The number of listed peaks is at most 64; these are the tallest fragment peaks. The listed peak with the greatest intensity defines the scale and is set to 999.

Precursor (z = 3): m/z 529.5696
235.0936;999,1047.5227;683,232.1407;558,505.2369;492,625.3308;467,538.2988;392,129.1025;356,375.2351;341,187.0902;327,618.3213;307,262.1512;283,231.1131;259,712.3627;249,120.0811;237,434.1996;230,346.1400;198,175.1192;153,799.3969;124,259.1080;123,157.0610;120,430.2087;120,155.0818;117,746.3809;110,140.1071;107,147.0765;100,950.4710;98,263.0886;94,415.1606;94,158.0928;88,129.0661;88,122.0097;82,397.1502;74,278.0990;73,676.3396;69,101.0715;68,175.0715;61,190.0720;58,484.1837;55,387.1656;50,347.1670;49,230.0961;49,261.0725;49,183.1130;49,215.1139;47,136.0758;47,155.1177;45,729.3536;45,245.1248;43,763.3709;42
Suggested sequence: C[+45.9877]IC[+45.9877]KPGFQLASDGR (prob. 99%)
Mods: methylthio (MMTS) blocking on C1 and methylthio (MMTS) blocking on C3 | Chemical formula: C65H107N19O19S4 | Monoisotopic mass: 1585.6873 Da | Error: -0.2 ppm | Bond coverage: 10 of 13 | From protein: Fibrillin-1 (Fbn1, Q61554) | Protein's organism: Mus musculus | Precursor neutral mass: 1585.687 Da | Residues the ladder does not order: C1-I2, C3-K4, G6-F7
Assigned peaks:
  101.0715 immonium Q
  120.0811 immonium F
  122.0097 a1
  155.0818 int PG
  158.0928 y1-NH3
  175.1192 y1
  215.1139 y2-NH3
  232.1407 y2
  235.0936 a2
  263.0886 b2
  278.0990 int C[+45.9877]K
  347.1670 y3
  430.2087 int PGFQ
  434.1996 y4
  505.2369 y5
  618.3213 y6
  729.3536 y7-NH3
  746.3809 y7
  950.4710 y9
  1047.5227 y10

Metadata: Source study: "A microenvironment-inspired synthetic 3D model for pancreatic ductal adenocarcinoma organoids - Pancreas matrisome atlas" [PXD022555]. The sample originates from Mus musculus. The sample: strain: C57BL/6; material: pancreas; health: normal; extract: extracellular matrix proteins. The peptides result from digestion with trypsin. The mass spectrometer used for acquisition was Q Exactive HF-X.